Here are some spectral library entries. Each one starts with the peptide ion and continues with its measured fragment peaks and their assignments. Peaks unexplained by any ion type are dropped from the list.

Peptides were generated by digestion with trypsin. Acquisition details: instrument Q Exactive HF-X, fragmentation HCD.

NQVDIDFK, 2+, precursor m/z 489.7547
[
101.072 ... 58 <immonium Q>
120.082 ... 388 <immonium F>
129.104 ... 421 <y1-18>
130.088 ... 200 <y1-17>
147.115 ... 514 <y1>
226.085 ... 373 <b2-17>
243.112 ... 456 <b2>
276.174 ... 95 <y2-18>
294.185 ... 999 <y2>
325.153 ... 45 <b3-17>
342.180 ... 85 <b3>
344.149 ... 132 <internal-DID>
409.213 ... 336 <y3>
423.728 ... 65 <y7-18^2>
443.216 ... 132 <internal-VDID>
522.299 ... 304 <y4>
553.266 ... 46 <b5-17>
637.328 ... 707 <y5>
736.396 ... 542 <y6>
847.428 ... 73 <y7-17>
]
Estimated confidence: confident, 99%

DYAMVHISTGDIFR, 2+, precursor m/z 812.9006
[
110.073 ... 538 <immonium H>
120.082 ... 999 <immonium F>
136.077 ... 166 <immonium Y>
175.121 ... 404 <y1>
251.107 ... 180 <a2>
279.101 ... 267 <b2>
350.139 ... 963 <b3>
435.275 ... 234 <y3>
481.179 ... 413 <b4>
523.274 ... 630 <y9^2>
580.251 ... 159 <b5>
638.333 ... 146 <y11^2>
673.852 ... 138 <y12^2>
708.373 ... 156 <y6>
717.311 ... 313 <b6>
755.386 ... 142 <y13^2>
795.408 ... 958 <y7>
804.391 ... 166 <precursor-17^2>
830.404 ... 163 <b7>
908.495 ... 639 <y8>
917.423 ... 191 <b8>
1045.556 ... 917 <y9>
1144.628 ... 263 <y10>
]
Estimated confidence: confident, 99%

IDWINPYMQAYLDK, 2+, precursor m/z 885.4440
[
129.104 ... 449 <y1-18>
136.077 ... 141 <immonium Y>
159.094 ... 999 <immonium W>
229.120 ... 90 <b2>
262.145 ... 76 <y2>
375.231 ... 79 <y3>
397.192 ... 86 <b3-18>
415.203 ... 589 <b3>
500.293 ... 82 <a4>
528.287 ... 89 <b4>
538.296 ... 97 <y4>
609.326 ... 83 <y5>
868.427 ... 115 <y7>
1128.554 ... 604 <y9>
1242.599 ... 375 <y10>
1355.680 ... 75 <y11>
]
Estimated confidence: confident, 99%